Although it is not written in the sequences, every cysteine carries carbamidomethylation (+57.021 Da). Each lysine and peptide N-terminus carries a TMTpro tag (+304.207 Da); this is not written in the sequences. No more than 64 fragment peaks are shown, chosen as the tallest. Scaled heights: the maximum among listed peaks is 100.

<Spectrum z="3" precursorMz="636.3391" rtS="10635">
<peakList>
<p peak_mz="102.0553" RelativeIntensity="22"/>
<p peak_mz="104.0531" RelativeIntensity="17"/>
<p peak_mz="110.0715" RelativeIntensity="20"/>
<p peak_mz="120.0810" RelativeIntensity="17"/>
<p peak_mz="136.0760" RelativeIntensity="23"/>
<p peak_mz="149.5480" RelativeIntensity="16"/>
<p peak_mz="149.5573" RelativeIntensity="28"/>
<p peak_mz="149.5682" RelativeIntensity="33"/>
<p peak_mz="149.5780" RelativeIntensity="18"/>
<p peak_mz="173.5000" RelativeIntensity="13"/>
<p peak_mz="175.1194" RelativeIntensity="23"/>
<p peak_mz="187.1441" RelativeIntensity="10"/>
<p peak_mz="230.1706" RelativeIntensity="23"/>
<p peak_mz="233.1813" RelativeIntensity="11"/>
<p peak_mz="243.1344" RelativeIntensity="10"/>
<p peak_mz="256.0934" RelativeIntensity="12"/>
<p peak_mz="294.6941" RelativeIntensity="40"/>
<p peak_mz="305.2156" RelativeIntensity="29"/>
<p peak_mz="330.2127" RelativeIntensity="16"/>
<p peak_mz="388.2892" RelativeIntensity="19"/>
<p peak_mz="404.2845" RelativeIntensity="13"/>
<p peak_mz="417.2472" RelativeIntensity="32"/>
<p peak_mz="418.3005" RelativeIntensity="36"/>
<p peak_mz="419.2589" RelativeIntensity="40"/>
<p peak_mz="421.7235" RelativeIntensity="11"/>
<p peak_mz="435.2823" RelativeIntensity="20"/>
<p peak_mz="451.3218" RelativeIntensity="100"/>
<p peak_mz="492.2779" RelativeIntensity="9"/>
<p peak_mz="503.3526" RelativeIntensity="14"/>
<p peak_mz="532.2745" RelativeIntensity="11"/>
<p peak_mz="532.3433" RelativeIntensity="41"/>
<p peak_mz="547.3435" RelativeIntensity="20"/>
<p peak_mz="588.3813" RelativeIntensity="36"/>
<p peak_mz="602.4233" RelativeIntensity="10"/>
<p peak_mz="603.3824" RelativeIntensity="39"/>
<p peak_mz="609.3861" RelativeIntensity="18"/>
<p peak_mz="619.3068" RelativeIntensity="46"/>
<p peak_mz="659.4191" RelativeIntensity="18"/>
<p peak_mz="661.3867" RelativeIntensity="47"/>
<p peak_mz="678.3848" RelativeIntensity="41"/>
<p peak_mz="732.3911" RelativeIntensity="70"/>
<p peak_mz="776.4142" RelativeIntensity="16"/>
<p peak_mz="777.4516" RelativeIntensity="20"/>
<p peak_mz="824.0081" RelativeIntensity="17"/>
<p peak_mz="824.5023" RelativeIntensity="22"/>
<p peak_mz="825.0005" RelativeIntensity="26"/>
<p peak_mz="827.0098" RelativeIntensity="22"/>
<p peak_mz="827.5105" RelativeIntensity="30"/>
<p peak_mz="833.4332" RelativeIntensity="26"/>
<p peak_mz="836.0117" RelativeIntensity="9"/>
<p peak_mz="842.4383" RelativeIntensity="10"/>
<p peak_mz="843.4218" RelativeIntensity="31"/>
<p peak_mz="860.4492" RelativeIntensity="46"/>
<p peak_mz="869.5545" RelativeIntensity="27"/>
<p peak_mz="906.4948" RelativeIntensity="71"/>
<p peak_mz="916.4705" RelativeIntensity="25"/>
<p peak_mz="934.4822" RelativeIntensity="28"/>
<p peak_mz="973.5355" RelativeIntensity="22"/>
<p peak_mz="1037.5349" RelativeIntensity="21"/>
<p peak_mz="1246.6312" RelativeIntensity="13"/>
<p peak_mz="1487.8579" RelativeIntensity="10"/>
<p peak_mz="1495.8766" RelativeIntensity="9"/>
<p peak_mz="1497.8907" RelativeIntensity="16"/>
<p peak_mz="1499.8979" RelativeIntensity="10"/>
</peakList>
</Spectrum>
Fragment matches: 175.1194 y1 +R | 417.2472 y3 +LE | 532.2745 y4 +D | 619.3068 y5 +S | 732.3911 y6 +L | 860.4492 y7 +Q | 973.5355 y8 +L | 1246.6312 y11 +N[+0.9840]GT | 419.2589 b1 +N | 532.3433 b2 +L | 661.3867 b3 +E | 776.4142 b4 +N[+0.9840] | 833.4332 b5 +G | 934.4822 b6 +T | 842.4383 y7-H2O | 843.4218 y7-NH3 | 421.7235 y7-H2O(2+) | 916.4705 b6-H2O | 906.4948 a6 | 102.0553 immonium E | 305.2156 cleaved tag
Top hit: NLEN[+0.9840]GTLQLSDLER
Conf.: 99%
Mods: deamidation on N4
Theoretical neutral mass: 1905.9968 Da
Mass error: -0.7 ppm
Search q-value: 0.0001
Source protein: Serine/threonine-protein kinase 24 (Stk24, Q99KH8)
Residues: 336-349
Precursor neutral mass: 1905.995 Da

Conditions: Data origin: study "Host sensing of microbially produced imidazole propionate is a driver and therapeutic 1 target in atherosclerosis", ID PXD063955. organism=Mus musculus. The digesting enzyme was trypsin. Setup: Orbitrap Fusion, HCD.